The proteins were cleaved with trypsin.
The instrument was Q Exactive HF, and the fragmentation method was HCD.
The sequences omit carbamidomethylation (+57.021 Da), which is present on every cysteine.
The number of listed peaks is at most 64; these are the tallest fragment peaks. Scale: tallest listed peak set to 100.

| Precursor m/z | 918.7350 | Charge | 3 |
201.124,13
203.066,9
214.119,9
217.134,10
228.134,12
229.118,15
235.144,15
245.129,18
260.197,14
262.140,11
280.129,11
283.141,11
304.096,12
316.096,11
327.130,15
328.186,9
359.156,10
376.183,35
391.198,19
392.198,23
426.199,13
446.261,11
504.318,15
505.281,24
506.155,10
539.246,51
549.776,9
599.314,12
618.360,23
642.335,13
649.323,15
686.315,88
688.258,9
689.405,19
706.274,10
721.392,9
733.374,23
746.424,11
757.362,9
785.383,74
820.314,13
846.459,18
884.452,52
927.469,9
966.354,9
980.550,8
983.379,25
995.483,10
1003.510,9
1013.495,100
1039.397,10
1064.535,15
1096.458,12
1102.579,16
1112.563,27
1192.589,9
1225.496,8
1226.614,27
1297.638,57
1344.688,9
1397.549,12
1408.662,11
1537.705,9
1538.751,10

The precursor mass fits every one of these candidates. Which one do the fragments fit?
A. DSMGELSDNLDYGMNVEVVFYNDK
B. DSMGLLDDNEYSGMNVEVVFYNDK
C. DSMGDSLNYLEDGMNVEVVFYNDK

Chosen: C (DSMGDSLNYLEDGMNVEVVFYNDK). The b and y ions that match come to 11 for A, 11 for B and 17 for C.

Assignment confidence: 99%
Annotation: 262.140: y2; 376.183: y3; 539.246: y4; 686.315: y5; 785.383: y6; 884.452: y7; 1013.495: y8; 1112.563: y9; 1226.614: y10; 203.066: b2; 506.155: b5; 706.274: b7; 820.314: b8; 983.379: b9; 1096.458: b10; 1225.496: b11; 1397.549: b13; 359.156: y3-NH3; 995.483: y8-H2O; 316.096: b3-H2O; 688.258: b7-H2O; 966.354: b9-NH3; 201.124: internal-SL; 214.119: internal-NV; 228.134: internal-LN; 229.118: internal-VE; 304.096: internal-MGD; 328.186: internal-VEV; 391.198: internal-LNY